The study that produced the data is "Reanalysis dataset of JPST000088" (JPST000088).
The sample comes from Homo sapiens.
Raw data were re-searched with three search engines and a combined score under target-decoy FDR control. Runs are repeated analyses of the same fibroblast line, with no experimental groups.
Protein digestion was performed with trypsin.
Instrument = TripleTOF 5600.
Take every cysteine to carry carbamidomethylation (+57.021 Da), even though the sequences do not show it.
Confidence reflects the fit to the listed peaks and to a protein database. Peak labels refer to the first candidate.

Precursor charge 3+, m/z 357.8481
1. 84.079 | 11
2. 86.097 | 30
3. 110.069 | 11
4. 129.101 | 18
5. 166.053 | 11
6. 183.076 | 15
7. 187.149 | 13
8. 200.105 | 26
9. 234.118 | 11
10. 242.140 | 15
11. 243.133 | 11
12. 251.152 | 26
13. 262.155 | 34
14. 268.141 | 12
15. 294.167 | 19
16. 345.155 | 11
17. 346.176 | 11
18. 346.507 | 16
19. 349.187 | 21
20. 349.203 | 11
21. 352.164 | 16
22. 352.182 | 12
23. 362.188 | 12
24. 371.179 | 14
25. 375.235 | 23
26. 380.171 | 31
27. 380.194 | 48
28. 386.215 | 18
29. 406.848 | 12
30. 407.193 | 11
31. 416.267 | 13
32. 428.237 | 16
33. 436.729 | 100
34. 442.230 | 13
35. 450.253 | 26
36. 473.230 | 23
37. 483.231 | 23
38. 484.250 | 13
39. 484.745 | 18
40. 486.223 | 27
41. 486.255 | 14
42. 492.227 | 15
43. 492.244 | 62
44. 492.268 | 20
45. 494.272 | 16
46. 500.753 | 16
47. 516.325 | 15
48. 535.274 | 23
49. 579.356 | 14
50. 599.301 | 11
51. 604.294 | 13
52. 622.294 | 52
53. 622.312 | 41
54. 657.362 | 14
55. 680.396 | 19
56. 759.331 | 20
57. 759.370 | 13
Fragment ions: 262.155: y2 +SR, 375.235: y3 +I, 535.274: y4 +C, 268.141: y4 2+, 622.294: y5 +S, 759.370: y6 +H, 380.194: y6 2+, 436.729: y7 2+ +I, 500.753: y8 2+ +Q, 200.105: b2 +AQ, 450.253: b4 +IH, 604.294: y5-H2O, 371.179: y6-H2O 2+, 492.244: y8-NH3 2+, 183.076: b2-NH3, 352.182: precursor-NH3 3+, 251.152: internal IH, 86.097: imm. L/I, 110.069: imm. H
Best candidate: AQIHSCISR
Confidence: 0.99
Mods: only the fixed ones
Calculated monoisotopic mass: 1070.5291 Da
Backbone bonds with an ion: 7 of 8
From protein: Nuclear receptor coactivator 4 (NCOA4, Q13772)
Position in protein: 50-58
Species: Homo sapiens
Precursor neutral mass: 1070.522 Da
Residues the ladder does not order: S8-R9